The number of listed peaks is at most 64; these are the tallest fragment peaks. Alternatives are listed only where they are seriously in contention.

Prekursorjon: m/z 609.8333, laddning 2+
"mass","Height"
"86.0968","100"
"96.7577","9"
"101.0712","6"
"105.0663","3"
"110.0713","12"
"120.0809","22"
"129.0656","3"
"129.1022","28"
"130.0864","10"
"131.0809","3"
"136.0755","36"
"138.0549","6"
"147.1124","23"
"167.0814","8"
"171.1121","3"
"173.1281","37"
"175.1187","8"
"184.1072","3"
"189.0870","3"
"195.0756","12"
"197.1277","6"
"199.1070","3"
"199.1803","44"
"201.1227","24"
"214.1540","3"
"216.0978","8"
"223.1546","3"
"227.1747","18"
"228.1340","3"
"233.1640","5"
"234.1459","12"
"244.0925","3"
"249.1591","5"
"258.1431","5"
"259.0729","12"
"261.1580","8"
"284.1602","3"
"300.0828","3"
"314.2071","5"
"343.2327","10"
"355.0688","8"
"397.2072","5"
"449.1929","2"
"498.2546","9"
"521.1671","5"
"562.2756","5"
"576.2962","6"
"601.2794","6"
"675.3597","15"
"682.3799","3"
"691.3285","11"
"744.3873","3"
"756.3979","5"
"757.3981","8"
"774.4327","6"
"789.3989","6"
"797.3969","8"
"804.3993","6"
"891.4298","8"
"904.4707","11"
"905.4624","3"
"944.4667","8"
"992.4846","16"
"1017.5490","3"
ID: LLTSIDSDVQK - firm, 99%
Theoretical neutral mass: 1217.6503 Da | Error: +1.4 ppm | Explained intensity: 41% | Cleavages seen: 6 of 10 | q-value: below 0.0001 | Residues whose order the peaks leave open: S7-Q10
Matched peaks:
ion	m/z
y1	147.1124
y5	576.2962
y6	691.3285
y7	804.3993
y8	891.4298
y9	992.4846
b2	227.1747
y1-H2O	129.1022
y1-NH3	130.0864
y2-NH3	258.1431
a2	199.1803
Imm-L/I	86.0968
Imm-Q	101.0712
Likely co-fragmented peptide: QM[Oxidation]FDAITYSK (2+), giving y2 234.1459, y3 397.2072, y4 498.2546, y7 797.3969, y8 944.4667

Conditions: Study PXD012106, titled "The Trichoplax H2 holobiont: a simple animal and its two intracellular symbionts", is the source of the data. Sample from Trichoplax sp. H2. Experimental condition: material: whole animals. The proteins were cleaved with trypsin. Mass spectrometer: Q Exactive. Fragmentation method: HCD.